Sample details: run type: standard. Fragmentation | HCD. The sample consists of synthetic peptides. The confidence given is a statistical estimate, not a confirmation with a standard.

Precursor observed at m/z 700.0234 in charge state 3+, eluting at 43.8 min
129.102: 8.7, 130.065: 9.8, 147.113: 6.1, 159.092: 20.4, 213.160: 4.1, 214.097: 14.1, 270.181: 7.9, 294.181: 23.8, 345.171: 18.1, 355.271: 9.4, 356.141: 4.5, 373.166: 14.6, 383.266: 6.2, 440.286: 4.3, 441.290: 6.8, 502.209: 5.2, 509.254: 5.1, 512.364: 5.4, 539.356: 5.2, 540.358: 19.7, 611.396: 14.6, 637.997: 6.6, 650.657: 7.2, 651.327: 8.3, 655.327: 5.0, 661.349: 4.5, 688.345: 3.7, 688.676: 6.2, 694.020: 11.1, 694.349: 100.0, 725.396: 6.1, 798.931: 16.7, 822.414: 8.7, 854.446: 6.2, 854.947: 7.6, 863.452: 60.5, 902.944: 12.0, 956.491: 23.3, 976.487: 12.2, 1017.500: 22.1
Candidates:
* WWEFKQGSVKNWVEFK	99%
Chemical formula: C103H140N24O24
Bond coverage: 8 of 15
Measured neutral mass: 2097.048 Da
Labelled peaks: [(129.10, "y1-H2O+"), (147.11, "y1+"), (159.09, "W immonium"), (294.18, "y2+"), (345.17, "a2+"), (373.17, "b2+"), (502.21, "b3+"), (638.00, "y15+++"), (661.35, "y11++"), (694.02, "p-H2O+++"), (694.35, "p-NH3+++"), (725.40, "y12++"), (798.93, "y13++"), (822.41, "y6+"), (854.45, "y14-H2O++"), (854.95, "y14-H2O++ isotope"), (863.45, "y14++"), (902.94, "b14++"), (956.49, "y15++"), (976.49, "b15++")]